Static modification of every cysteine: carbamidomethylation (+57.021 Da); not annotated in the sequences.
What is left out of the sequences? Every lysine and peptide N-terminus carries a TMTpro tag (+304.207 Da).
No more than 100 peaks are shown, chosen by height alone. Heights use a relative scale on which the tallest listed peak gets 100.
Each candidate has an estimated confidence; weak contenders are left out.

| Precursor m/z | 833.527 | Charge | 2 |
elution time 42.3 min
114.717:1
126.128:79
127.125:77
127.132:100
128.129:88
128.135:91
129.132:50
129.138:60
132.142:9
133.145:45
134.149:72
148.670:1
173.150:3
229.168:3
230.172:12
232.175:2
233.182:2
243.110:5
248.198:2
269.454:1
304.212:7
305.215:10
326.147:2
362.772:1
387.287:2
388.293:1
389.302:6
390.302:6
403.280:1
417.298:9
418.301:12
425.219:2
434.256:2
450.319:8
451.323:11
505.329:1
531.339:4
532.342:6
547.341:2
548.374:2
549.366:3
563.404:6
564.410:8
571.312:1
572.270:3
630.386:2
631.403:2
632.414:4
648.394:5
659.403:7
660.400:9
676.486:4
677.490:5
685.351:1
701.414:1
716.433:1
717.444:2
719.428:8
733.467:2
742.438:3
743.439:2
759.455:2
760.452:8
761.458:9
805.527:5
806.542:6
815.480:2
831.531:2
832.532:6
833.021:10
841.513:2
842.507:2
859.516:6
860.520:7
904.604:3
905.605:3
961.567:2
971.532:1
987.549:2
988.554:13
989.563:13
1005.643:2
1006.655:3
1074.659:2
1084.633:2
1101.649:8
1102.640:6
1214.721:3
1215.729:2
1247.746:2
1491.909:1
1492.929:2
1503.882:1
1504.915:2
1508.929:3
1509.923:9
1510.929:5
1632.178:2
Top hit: INQTVEILK
How sure: near certain
Molecular formula: C63[13C]14H134N14[15N]4O21
Monoisotopic mass: 1665.0322 Da
Intensity explained: 74%
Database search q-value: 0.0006
Labelled peaks: 451.323 is y1 | 564.410 is y2 | 677.490 is y3 | 806.542 is y4 | 1006.655 is y6 | 418.301 is b1 | 532.342 is b2 | 660.400 is b3 | 761.458 is b4 | 860.520 is b5 | 842.507 is b5-H2O | 1084.633 is b7-H2O | 632.414 is a3 | 832.532 is a5 | 305.215 is cleaved tag | 126.128 is reporter | 127.125 is reporter | 127.132 is reporter | 128.129 is reporter | 128.135 is reporter | 129.132 is reporter | 129.138 is reporter | 132.142 is reporter | 133.145 is reporter | 134.149 is reporter

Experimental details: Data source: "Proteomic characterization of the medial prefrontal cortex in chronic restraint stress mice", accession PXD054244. The sample analysed here came from Mus musculus. Recorded for this sample: material: medial prefrontal cortex. Proteins were subjected to digestion with trypsin. The measurements were made on Orbitrap Fusion Lumos.